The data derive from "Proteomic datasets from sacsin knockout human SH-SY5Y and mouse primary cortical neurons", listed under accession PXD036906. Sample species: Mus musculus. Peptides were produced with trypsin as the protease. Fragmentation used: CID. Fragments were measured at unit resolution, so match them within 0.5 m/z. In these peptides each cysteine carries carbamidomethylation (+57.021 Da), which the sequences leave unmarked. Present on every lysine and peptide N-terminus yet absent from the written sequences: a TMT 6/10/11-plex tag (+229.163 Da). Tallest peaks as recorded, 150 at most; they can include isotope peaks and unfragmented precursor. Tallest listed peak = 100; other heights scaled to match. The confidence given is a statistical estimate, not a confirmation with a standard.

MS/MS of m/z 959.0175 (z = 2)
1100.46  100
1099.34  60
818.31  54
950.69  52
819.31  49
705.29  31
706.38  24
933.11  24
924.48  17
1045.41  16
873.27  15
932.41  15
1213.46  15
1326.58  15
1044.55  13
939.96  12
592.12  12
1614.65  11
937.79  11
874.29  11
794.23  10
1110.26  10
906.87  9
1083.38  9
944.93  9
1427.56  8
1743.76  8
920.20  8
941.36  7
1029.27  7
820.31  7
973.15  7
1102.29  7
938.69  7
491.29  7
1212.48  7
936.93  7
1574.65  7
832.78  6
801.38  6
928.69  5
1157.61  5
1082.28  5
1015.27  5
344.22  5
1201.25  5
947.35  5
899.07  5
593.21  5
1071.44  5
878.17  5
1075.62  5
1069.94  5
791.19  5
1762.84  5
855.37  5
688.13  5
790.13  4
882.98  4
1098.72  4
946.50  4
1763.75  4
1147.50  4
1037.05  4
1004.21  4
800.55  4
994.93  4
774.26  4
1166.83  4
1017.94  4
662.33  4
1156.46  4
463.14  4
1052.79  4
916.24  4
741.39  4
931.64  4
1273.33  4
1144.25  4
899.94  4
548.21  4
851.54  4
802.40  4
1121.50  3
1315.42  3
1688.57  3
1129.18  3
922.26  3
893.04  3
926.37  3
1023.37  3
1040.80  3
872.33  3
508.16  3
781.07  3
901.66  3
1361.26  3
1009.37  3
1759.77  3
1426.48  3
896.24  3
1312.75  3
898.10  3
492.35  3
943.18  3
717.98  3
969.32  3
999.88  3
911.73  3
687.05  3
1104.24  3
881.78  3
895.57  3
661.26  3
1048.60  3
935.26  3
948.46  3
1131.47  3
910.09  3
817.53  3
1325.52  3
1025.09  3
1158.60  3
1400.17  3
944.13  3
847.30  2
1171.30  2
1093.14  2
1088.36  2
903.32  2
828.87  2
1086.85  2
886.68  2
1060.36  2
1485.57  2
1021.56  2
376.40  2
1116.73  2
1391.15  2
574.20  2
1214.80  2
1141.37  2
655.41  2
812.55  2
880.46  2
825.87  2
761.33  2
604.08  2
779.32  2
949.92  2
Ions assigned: y8 873.27 | y10 1099.34 | y11 1212.48 | y12 1325.52 | b3 592.12 | b4 705.29 | b5 818.31 | b7 1044.55 | y8-H2O 855.37 | b3-H2O 574.20 | b4-NH3 688.13 | b5-NH3 801.38 | b8-H2O 1083.38 | a2 463.14 | precursor-NH3++ 950.69 | b3 isotope 593.21 | b5-NH3 isotope 802.40 | y8 isotope 874.29
Best hit: NFTLIPEGVNGIEER
Estimated probability: 50%
Measured neutral mass: 1916.020 Da